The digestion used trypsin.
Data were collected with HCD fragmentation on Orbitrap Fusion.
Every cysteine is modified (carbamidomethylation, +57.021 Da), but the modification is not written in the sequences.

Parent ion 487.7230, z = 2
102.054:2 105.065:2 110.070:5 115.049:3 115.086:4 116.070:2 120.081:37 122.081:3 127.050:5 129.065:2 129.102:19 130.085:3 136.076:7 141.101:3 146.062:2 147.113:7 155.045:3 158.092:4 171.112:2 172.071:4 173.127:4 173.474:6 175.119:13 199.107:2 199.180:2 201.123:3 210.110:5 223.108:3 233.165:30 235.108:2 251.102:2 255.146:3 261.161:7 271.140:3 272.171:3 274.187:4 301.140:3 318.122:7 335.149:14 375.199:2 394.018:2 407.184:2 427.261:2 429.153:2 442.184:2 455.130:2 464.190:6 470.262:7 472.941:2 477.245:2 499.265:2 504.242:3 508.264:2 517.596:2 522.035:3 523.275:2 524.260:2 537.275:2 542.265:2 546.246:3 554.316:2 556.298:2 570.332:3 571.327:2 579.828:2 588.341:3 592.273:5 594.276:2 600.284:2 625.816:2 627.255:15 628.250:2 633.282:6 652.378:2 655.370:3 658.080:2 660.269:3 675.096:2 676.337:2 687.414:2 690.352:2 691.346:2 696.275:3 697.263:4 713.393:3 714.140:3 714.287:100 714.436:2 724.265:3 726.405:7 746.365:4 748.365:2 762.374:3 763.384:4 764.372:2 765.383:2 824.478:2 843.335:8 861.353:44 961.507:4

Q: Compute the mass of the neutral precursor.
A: First m/z − 1.00728, then × 2: 973.431 Da.

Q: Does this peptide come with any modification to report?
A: No reportable modification.

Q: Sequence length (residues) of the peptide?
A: 7 residues in total.

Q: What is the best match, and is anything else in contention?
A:
1. IFSYECR | 99%

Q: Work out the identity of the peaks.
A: 102.054 = imm(E); 120.081 = imm(F); 136.076 = imm(Y); 158.092 = y1-NH3; 175.119 = y1; 223.108 = internal SY-CO; 233.165 = a2; 235.108 = internal FS; 251.102 = internal SY; 261.161 = b2; 318.122 = y2-NH3; 335.149 = y2; 464.190 = y3; 627.255 = y4; 696.275 = y5-H2O; 697.263 = y5-NH3; 714.287 = y5; 861.353 = y6

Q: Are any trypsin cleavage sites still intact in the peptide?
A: Missed sites: 0.

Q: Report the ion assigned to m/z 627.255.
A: The peak at m/z 627.255 is the ion y4, which here means the last 4 residues (YECR), charge 1+.

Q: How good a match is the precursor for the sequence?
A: Compared with the calculated m/z (487.7237), the error amounts to -1.3 ppm.